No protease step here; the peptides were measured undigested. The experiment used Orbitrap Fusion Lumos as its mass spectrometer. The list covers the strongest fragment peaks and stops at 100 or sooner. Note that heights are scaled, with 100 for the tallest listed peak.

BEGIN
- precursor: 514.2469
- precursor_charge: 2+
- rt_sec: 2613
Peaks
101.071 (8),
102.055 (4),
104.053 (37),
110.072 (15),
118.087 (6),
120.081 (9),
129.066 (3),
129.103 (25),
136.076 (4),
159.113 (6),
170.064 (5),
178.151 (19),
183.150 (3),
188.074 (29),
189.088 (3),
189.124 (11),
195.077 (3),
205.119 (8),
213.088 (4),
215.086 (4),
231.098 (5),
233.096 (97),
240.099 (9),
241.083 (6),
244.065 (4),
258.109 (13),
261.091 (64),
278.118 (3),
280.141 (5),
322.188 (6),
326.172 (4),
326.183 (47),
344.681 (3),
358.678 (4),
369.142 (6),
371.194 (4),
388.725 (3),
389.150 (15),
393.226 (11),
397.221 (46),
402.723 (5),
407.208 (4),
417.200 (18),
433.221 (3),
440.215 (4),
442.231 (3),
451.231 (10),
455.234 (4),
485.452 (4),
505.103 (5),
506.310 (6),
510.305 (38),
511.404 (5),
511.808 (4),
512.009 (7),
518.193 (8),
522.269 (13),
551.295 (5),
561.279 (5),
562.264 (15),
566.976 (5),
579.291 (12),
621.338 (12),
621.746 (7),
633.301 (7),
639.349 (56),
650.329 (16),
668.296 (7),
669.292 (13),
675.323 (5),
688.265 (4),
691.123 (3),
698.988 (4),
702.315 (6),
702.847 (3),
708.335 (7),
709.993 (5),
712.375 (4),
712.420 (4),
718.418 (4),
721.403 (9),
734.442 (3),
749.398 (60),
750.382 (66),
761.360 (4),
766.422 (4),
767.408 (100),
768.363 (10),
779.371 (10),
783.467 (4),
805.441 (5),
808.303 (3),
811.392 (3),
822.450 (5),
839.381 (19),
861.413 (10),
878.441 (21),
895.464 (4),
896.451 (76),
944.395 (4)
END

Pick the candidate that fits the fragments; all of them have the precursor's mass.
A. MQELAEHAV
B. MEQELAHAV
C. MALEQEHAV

Choice B, MEQELAHAV. The b and y ions that match come to 9 for A, 13 for B and 7 for C.

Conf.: secure
Annotation: 118.09: y1; 189.12: y2; 326.18: y3; 397.22: y4; 510.31: y5; 639.35: y6; 767.41: y7; 896.45: y8; 261.09: b2; 389.15: b3; 518.19: b4; 702.32: b6; 839.38: b7; 621.34: y6-H2O; 749.40: y7-H2O; 750.38: y7-NH3; 878.44: y8-H2O; 440.22: y8-NH3^2; 233.10: a2; 240.10: internal EQ-H2O; 258.11: internal EQ; 280.14: internal AHA; 322.19: internal LAH; 371.19: internal QEL; 393.23: internal LAHA; 442.23: internal QELA; 451.23: internal ELAH; 101.07: Q immonium; 102.06: E immonium; 104.05: M immonium; 110.07: H immonium